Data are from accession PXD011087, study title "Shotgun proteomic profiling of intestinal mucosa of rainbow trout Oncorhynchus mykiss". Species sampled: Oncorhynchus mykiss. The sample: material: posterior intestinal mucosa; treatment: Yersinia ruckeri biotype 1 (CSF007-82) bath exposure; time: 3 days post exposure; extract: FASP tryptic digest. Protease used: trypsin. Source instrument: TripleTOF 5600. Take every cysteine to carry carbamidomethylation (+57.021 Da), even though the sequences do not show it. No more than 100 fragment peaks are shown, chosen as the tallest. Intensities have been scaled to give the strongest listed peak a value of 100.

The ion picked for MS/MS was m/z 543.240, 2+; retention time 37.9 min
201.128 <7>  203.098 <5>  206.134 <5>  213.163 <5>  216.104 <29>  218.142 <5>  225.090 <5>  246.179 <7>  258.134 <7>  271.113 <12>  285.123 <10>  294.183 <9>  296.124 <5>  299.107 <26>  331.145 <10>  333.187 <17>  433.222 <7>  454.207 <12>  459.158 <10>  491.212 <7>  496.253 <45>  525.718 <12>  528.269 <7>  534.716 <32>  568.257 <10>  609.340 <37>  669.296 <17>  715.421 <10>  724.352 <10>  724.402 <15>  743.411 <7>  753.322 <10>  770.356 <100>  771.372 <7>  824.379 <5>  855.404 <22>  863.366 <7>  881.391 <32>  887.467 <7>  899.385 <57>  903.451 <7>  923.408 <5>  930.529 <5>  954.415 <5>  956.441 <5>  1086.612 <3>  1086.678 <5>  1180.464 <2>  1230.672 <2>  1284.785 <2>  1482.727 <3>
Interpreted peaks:
* 770.356 = y6
* 899.385 = y7
* 881.391 = y7-H2O
* 534.716 = p-NH3^2
* 669.296 = y5
* 454.207 = y3
* 568.257 = y4
* 753.322 = y6-NH3
* 294.183 = y2
Candidate: WETTNCFK
Reliability: 0.99
Molecular formula: C48H68N12O15S
Calculated monoisotopic mass: 1084.4648 Da
Share of listed intensity explained: 40%
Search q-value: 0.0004
Protein: C-type lectin domain-containing protein (GSONMT00026720001, A0A060YF93)
Measured neutral mass: 1084.465 Da
Order not shown by the fragments: F7-K8